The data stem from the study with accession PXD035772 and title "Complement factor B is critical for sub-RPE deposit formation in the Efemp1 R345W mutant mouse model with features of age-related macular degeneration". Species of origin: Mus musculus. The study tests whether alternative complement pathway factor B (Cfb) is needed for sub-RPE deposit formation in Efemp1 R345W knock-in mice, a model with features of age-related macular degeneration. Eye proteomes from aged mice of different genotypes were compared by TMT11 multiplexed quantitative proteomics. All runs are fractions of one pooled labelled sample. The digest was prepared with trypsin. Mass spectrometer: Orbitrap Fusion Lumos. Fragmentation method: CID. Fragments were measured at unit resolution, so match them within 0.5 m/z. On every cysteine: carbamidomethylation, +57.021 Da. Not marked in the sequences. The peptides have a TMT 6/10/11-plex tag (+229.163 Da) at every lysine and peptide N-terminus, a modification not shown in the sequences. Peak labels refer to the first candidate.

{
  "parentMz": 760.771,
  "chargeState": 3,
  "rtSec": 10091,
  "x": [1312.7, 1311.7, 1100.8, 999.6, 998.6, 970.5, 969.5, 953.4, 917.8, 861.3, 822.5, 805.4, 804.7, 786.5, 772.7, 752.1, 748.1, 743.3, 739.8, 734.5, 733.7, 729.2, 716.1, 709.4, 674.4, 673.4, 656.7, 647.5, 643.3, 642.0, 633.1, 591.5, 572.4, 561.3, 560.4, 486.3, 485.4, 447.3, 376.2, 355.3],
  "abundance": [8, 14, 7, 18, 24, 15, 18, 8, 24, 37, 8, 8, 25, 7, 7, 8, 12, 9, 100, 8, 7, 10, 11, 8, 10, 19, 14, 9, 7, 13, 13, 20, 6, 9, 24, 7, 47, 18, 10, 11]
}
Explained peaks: y1 +K (376.2); y2 +A (447.3); y3 +L (560.4); y4 +I (673.4); y7 +PDI (998.6); y10 +PDT (1311.7); y10++ (656.7); b3 +TQI (572.4); b4 +H (709.4); b4++ (355.3); b5 +I (822.5); b6 +M(ox) (969.5); b6++ (485.4); b8++ +PD (591.5); b9++ +T (642.0); b11++ +PD (748.1); b12++ +I (804.7); b13++ +I (861.3); b14++ +L (917.8); b15++ +A (953.4); y10-H2O++ (647.5); b5-NH3 (805.4); y3 isotope (561.3); y4 isotope (674.4); y7 isotope (999.6); y10 isotope (1312.7)
Top hit: TQIHIM(ox)PDTPDIILAK
Assignment confidence: almost certain, 99%
Theoretical neutral mass: 2279.2965 Da
Matched intensity: 66%
Cleavages seen: 11 of 15
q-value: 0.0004
Source protein: Nebulin (Neb, A0A571BF58)
Position in protein: 2484-2499